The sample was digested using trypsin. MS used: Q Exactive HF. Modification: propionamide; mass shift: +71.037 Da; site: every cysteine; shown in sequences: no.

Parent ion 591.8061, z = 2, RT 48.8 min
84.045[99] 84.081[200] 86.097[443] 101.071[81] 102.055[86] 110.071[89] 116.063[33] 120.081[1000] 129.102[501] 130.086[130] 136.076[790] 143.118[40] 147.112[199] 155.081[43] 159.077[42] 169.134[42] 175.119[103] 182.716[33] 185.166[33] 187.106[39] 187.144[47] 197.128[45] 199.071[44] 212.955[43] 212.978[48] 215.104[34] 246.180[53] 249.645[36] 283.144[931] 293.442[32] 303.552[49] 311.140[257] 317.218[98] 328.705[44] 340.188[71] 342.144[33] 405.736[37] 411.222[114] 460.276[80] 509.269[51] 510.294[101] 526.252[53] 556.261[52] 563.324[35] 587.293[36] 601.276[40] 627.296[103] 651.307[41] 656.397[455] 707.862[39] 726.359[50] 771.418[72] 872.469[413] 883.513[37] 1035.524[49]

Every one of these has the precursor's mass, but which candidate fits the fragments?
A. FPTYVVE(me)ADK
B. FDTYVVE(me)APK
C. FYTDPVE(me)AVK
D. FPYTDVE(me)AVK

(C)

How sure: 90%
Assignments: y1 (147.112); y2 (246.180); y3 (317.218); y4 (460.276); y6 (656.397); y6++ (328.705); y7 (771.418); y8 (872.469); y9 (1035.524); b2 (311.140); y1-H2O (129.102); y1-NH3 (130.086); y9-H2O++ (509.269); a2 (283.144); int PV-CO (169.134); int E(me)A-CO (187.106); int PV (197.128); int E(me)A (215.104); int PVE(me) (340.188); int PVE(me)A (411.222); int PVE(me)AV (510.294); imm(K-NH3) (84.081); imm(F) (120.081); imm(Y) (136.076)